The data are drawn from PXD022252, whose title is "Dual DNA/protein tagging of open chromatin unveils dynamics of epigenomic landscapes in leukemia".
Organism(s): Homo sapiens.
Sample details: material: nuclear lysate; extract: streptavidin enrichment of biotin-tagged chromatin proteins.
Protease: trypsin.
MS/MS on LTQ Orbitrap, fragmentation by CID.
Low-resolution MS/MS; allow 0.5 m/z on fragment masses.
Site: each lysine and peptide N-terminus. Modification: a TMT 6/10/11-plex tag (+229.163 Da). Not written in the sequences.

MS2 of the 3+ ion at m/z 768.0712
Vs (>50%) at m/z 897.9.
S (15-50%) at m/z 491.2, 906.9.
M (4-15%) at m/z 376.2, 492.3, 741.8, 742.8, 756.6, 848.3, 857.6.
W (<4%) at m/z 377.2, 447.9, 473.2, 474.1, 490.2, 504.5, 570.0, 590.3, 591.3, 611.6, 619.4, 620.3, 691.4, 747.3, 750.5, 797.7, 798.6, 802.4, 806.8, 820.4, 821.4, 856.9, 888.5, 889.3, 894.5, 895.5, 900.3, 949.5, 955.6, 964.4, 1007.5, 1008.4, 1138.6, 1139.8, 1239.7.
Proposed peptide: EFIQFLMTNEETVDK 99%
Molecular formula: C98[13C]8H166N20[15N]2O32S
Theoretical neutral mass: 2301.1968 Da
Precursor error: -2.2 ppm
Backbone bonds with an ion: 8 of 14
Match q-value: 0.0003
Protein: Zinc finger protein 644 (ZNF644, Q9H582)
Organism: Homo sapiens
Neutral mass: 2301.192 Da
Stretches of unproven order: E1-Q4, F5-L6, T8-E10
Ions assigned:
y1	376.2
y1+i	377.2
y2-H2O	473.2
y2	491.2
y2+i	492.3
y3	590.3
y4	691.4
b10(2+)	741.8
b4	747.3
y5	820.4
y5+i	821.4
b12-H2O(2+) or b12-NH3(2+)	848.3
b12(2+)	856.9
b13-H2O(2+)	897.9
b13(2+)	906.9
b6	1007.5
b6+i	1008.4
b7	1138.6